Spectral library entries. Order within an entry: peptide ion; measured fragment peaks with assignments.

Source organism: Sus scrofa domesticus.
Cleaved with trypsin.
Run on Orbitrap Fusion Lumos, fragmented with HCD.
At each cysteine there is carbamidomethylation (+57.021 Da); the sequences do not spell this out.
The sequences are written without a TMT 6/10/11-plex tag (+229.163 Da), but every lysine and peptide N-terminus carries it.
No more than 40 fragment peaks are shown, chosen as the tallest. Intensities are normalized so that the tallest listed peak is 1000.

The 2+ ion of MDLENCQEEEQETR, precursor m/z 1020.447
[138.055, 151], [158.092, 191] [y1-NH3+], [171.076, 101]
[175.119, 323] [y1+], [176.159, 96], [181.590, 150]
[188.159, 166], [201.123, 71], [229.166, 64]
[230.170, 1000] [intact tag], [230.178, 68], [240.098, 81] [int QE-H2O]
[241.082, 132], [258.108, 113] [int QE], [276.166, 385] [y2+]
[287.191, 131], [289.096, 82] [int CQ], [333.215, 93] [a1+]
[361.211, 175] [b1+], [369.140, 86], [370.125, 75]
[372.282, 65], [386.112, 65], [388.239, 97]
[392.223, 100], [400.277, 66], [404.253, 86]
[475.233, 66], [476.238, 831] [b2+], [533.267, 129] [y4+]
[554.275, 111], [561.326, 76] [a3+], [570.343, 65]
[589.321, 193] [b3+], [662.309, 113] [y5+], [718.363, 267] [b4+]
[832.406, 195] [b5+], [964.444, 103], [1092.499, 83]
[1564.656, 81] [y12+]
Reliability: confident

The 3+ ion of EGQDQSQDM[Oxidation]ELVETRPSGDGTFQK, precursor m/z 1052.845
[173.149, 60], [186.153, 52], [188.159, 124]
[213.086, 52], [230.170, 1000] [intact tag], [241.129, 74]
[244.092, 73] [int QD], [327.129, 52], [331.124, 66] [int DQS]
[331.217, 237] [a1+], [357.140, 83] [int PSGD], [359.213, 304] [b1+]
[376.275, 278] [y1+], [416.234, 156] [b2+], [433.261, 79]
[497.199, 50], [504.334, 129] [y2+], [516.297, 166] [a3+]
[544.293, 208] [b3+], [587.335, 82], [614.289, 94]
[651.402, 124] [y3+], [659.319, 826] [b4+], [661.357, 53] [y10++]
[676.346, 80], [711.880, 133] [y11++], [759.383, 99] [a5+]
[787.378, 243] [b5+], [809.471, 333] [y5+], [846.415, 80] [a6+]
[874.410, 144] [b6+], [891.435, 53], [974.473, 59] [a7+]
[981.519, 59] [y7+], [1002.468, 89] [b7+], [1100.470, 52] [b8-NH3+]
[1117.494, 243] [b8+], [1165.603, 224] [y9+], [1167.563, 78]
[1329.575, 75] [b10-CH4SO+]
Reliability: confident

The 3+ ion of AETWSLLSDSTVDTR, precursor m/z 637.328
[158.092, 60] [y1-NH3+], [159.092, 112] [W immonium], [173.128, 66]
[175.119, 176] [y1+], [230.170, 190] [intact tag], [245.077, 75]
[259.140, 74] [y2-NH3+], [276.166, 1000] [y2+], [301.207, 81] [b1+]
[373.135, 57], [374.167, 52] [y3-NH3+], [376.276, 52]
[391.194, 58] [y3+], [402.255, 59] [a2+], [430.250, 246] [b2+]
[503.303, 69] [a3+], [513.288, 66] [b3-H2O+], [519.281, 110]
[531.298, 389] [b3+], [591.309, 58] [y5+], [604.369, 76]
[632.364, 302], [657.341, 282], [675.352, 93]
[678.341, 270] [y6+], [689.382, 141] [a4+], [717.377, 260] [b4+]
[731.432, 93], [776.414, 133] [a5+], [786.398, 659] [b5-H2O+]
[793.368, 138] [y7+], [804.409, 633] [b5+], [846.459, 262]
[862.390, 52] [y8-H2O+], [880.400, 355] [y8+], [889.498, 74] [a6+]
[899.482, 98] [b6-H2O+], [917.493, 159] [b6+], [975.498, 82]
[993.483, 108] [y9+]
Reliability: confident